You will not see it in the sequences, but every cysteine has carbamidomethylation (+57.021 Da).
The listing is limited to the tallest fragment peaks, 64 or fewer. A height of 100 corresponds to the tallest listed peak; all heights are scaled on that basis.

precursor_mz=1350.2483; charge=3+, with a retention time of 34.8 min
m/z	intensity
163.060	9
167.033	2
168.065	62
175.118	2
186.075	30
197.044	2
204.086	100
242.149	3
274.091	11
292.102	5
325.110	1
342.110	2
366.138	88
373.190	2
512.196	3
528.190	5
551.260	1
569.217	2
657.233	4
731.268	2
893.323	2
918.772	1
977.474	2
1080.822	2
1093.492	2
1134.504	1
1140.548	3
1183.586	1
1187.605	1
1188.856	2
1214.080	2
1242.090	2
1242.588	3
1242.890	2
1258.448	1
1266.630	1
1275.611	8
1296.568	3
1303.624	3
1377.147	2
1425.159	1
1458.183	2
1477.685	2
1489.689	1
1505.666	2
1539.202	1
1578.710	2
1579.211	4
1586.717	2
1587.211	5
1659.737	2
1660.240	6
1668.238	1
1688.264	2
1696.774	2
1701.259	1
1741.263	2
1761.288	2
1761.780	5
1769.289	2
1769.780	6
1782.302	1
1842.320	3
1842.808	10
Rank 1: IQMLSFAGEPLPQNSSMAR carrying about 1972 Da of N-glycan of unsettled composition [highly likely, 90%]
Precursor neutral mass: 4047.723 Da
Peak annotations:
163.060	9	none
167.033	2	none
168.065	62	HexNAc-2H2O oxonium
175.118	2	y(1)
186.075	30	HexNAc-H2O oxonium
197.044	2	none
204.086	100	HexNAc oxonium
242.149	3	b(2)
274.091	11	none
292.102	5	none
325.110	1	none
342.110	2	none
366.138	88	HexHexNAc oxonium
373.190	2	b(3)
512.196	3	HexHexNAcFuc oxonium
528.190	5	Hex2HexNAc oxonium
551.260	1	y(5)
569.217	2	none
657.233	4	none
731.268	2	none
893.323	2	none
918.772	1	none
977.474	2	b(9)
1080.822	2	none
1093.492	2	none
1134.504	1	none
1140.548	3	Y1++
1183.586	1	none
1187.605	1	b(11)
1188.856	2	none
1214.080	2	none
1242.090	2	Y2++
1242.588	3	Y2++ iso1
1242.890	2	none
1258.448	1	none
1266.630	1	none
1275.611	8	none
1296.568	3	none
1303.624	3	none
1377.147	2	none
1425.159	1	none
1458.183	2	none
1477.685	2	none
1489.689	1	none
1505.666	2	none
1539.202	1	none
1578.710	2	none
1579.211	4	none
1586.717	2	none
1587.211	5	none
1659.737	2	none
1660.240	6	none
1668.238	1	none
1688.264	2	none
1696.774	2	none
1701.259	1	none
1741.263	2	none
1761.288	2	none
1761.780	5	none
1769.289	2	none
1769.780	6	none
1782.302	1	none
1842.320	3	none
1842.808	10	none

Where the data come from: Cleavage enzyme: trypsin. The fragments were produced by HCD.